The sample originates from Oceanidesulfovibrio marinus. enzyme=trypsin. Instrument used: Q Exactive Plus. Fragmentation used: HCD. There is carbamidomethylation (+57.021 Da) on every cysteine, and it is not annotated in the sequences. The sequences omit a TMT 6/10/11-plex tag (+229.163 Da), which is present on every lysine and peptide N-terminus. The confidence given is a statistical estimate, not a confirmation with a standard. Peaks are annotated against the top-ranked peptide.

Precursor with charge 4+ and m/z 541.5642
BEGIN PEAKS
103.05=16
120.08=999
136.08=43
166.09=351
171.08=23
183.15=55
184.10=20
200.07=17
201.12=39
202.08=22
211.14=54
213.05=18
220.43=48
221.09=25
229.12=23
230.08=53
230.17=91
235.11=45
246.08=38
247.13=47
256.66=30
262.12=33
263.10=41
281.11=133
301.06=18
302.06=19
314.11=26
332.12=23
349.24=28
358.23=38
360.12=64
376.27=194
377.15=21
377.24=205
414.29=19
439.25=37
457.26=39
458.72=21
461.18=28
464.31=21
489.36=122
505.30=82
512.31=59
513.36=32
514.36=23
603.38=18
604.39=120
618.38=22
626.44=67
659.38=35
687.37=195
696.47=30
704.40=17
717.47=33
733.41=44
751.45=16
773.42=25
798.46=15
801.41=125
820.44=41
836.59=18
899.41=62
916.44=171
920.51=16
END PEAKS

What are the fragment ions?
y1+ +K = 376.27, y2+ +I = 489.36, y3+ +D = 604.39, y4+ +L = 717.47, y6++ +PL = 464.31, b1+ +Q = 358.23, b2+ +F = 505.30, b3+ +L = 618.38, b4+ +D = 733.41, b5+ +S = 820.44, internal PLLD = 439.25, immonium F = 120.08, whole tag = 230.17

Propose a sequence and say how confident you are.
- QFLDSVSTEPLLDIK	99%

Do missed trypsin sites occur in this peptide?
No missed cleavages.

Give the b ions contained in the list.
b1, b2, b3, b4 and b5.